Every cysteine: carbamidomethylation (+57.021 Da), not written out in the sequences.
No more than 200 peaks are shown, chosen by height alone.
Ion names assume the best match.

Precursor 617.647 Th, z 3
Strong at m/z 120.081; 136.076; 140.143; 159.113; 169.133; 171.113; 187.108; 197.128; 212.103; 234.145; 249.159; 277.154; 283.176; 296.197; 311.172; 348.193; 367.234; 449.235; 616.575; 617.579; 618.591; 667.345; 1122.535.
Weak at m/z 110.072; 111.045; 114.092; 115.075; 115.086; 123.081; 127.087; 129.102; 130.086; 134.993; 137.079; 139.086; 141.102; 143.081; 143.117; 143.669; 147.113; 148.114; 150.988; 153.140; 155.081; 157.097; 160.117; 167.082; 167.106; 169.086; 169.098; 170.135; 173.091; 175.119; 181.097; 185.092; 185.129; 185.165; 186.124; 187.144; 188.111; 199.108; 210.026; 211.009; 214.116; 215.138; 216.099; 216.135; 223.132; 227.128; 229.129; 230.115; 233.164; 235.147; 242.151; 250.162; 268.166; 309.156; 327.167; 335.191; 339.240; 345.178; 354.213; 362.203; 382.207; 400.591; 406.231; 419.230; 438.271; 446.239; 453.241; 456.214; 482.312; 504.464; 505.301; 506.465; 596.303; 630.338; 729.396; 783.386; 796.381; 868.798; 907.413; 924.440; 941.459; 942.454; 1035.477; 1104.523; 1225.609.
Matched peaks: y1 147.11 | y2 234.15 | y3 362.20 | y4 449.24 | y5 596.30 | y6 667.35 | y7 796.38 | y8 924.44 | y10 1122.54 | b2 277.15 | b3 348.19 | b4 419.23 | b8 729.40 | y1-H2O 129.10 | y1-NH3 130.09 | y2-H2O 216.14 | y3-NH3 345.18 | y3-NH3²⁺ 173.09 | y8-NH3 907.41 | y10-H2O 1104.52 | a2 249.16 | PGG internal 212.10 | GGV internal 214.12 | PTQ-H2O internal 309.16 | PGGV internal 311.17 | PTQ internal 327.17 | imm F 120.08 | imm Y 136.08 | imm Y M+1 137.08 | y1 M+1 148.11 | y2 M+1 235.15 | a2 M+1 250.16
Top hit: YLAAPGGVPTQEAFSQSK
Match confidence: 0.99
Alternative assignments: nothing close
Modifications: none
Molecular formula: C83H127N21O27
Share of listed intensity explained: 45%
Bonds covered: 12 of 17
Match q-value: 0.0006
Observed mass: 1849.919 Da
Order not shown by the fragments: Y1-L2, P5-V8, P9-T10

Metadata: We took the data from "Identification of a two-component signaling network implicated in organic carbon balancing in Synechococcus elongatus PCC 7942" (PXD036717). Taxonomy: Synechococcus elongatus PCC 7942 = FACHB-805. The sample: strain: PCC 7942; material: cells; genotype: sucrose export strain (CscB-SPS); extract: streptavidin-enriched biotinylated proteins; comparison: RpaA-APEX2 bait versus parent strain without fusion. Cleavage enzyme: trypsin. The spectra were recorded on Q Exactive. These are deconvoluted peaks, so an ion of higher charge, the precursor included, can appear at its 1+ m/z.